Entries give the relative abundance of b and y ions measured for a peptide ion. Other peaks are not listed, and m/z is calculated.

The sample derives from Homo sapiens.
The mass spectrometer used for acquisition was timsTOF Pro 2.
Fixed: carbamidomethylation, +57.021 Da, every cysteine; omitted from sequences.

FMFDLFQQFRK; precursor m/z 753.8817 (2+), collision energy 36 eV
279.116; 769 b2
303.214; 999 y2
426.185; 761 b3
450.282; 928 y3
541.212; 967 b4
578.341; 943 y4
654.296; 404 b5
706.399; 325 y5
801.364; 396 b6
853.468; 777 y6
966.552; 563 y7
1081.579; 745 y8
1204.550; 745 b9
1228.647; 634 y9
1359.688; 436 y10
1360.651; 602 b10

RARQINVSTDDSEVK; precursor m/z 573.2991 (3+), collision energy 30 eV
246.181; 338 y2
370.220; 264 b6^2
384.247; 74 b3
462.256; 236 y4
463.270; 193 b8^2
571.307; 420 b10^2
577.283; 167 y5
628.821; 707 b11^2
672.337; 403 b12^2
692.310; 304 y6
736.858; 999 b13^2
739.432; 159 b6
781.394; 378 y14^2
786.392; 431 b14^2
793.357; 221 y7
880.389; 179 y8
979.458; 326 y9
1206.585; 176 y11

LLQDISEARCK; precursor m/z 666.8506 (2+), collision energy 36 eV
463.245; 628 y3
470.261; 999 b4
534.282; 605 y4
663.324; 356 y5
750.356; 515 y6
863.440; 204 y7
978.467; 492 y8
1106.526; 333 y9
1219.610; 545 y10

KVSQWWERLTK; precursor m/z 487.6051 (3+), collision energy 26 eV
323.698; 145 y5^2
416.737; 229 y6^2
443.261; 200 b4
509.777; 129 y7^2
517.346; 188 y4
550.785; 143 b8^2
573.806; 295 y8^2
607.327; 139 b9^2
617.322; 490 y9^2
629.341; 155 b5
646.388; 346 y5
657.851; 203 b10^2
666.857; 999 y10^2
815.420; 104 b6
832.468; 221 y6
1018.547; 216 y7
1146.605; 165 y8
1233.637; 237 y9

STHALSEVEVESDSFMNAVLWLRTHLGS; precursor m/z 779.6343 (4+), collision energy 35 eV
326.146; 198 b3
363.674; 61 b7^2
392.227; 328 y7^2
397.183; 481 b4
413.209; 263 b8^2
413.214; 285 y4
477.730; 894 b9^2
485.267; 328 y8^2
510.267; 184 b5
514.262; 271 y5
527.264; 241 b10^2
541.809; 283 y9^2
591.343; 291 y10^2
591.786; 220 b11^2
597.299; 224 b6
626.862; 231 y11^2
635.302; 233 b12^2
670.363; 206 y6
683.883; 671 y12^2
726.342; 663 b7
736.331; 245 b14^2
749.403; 99 y13^2
783.447; 247 y7
809.865; 172 b15^2
822.938; 263 y14^2
825.410; 406 b8
866.454; 218 y15^2
875.385; 20 b16^2
923.967; 139 y16^2
932.407; 26 b17^2
954.453; 999 b9
967.483; 653 y17^2
969.526; 144 y8
1032.004; 910 y18^2
1053.521; 166 b10
1081.539; 320 y19^2
1082.611; 166 y9
1146.060; 135 y20^2
1181.679; 79 y10
1182.564; 267 b11
1366.759; 188 y12
1471.655; 190 b14
1497.799; 63 y13

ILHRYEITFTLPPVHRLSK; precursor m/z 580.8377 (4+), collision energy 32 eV
234.145; 171 y2
320.698; 191 y5^2
347.229; 387 y3
364.234; 241 b3
370.232; 154 y6^2
406.724; 512 b6^2
418.759; 500 y7^2
463.266; 579 b7^2
467.285; 758 y8^2
503.330; 341 y4
513.790; 720 b8^2
520.335; 387 b4
523.827; 487 y9^2
574.351; 100 y10^2
587.324; 437 b9^2
637.848; 512 b10^2
640.389; 779 y5
647.885; 575 y11^2
683.399; 316 b5
694.390; 370 b11^2
698.409; 599 y12^2
739.457; 258 y6
812.441; 287 b6
819.472; 333 y14^2
836.510; 512 y7
925.525; 283 b7
933.563; 999 y8
987.557; 250 b16^2
1026.573; 296 b8
1046.647; 125 y9
1147.695; 133 y10
1173.641; 200 b9
1274.689; 225 b10

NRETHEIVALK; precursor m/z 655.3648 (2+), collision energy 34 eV
260.197; 946 y2
331.234; 868 y3
400.194; 999 b3
430.302; 780 y4
638.300; 639 b5
767.343; 789 b6
979.496; 315 b8
1050.533; 754 b9
1163.617; 263 b10

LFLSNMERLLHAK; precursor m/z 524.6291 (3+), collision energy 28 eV
261.160; 457 b2
355.209; 329 y3
468.293; 180 y4
552.797; 213 b9^2
556.306; 378 y9^2
599.822; 460 y10^2
656.364; 999 y11^2
729.898; 670 y12^2
835.402; 317 b7
866.521; 241 y7
991.503; 317 b8
1104.587; 253 b9
1111.604; 329 y9
1198.636; 195 y10
1217.671; 213 b10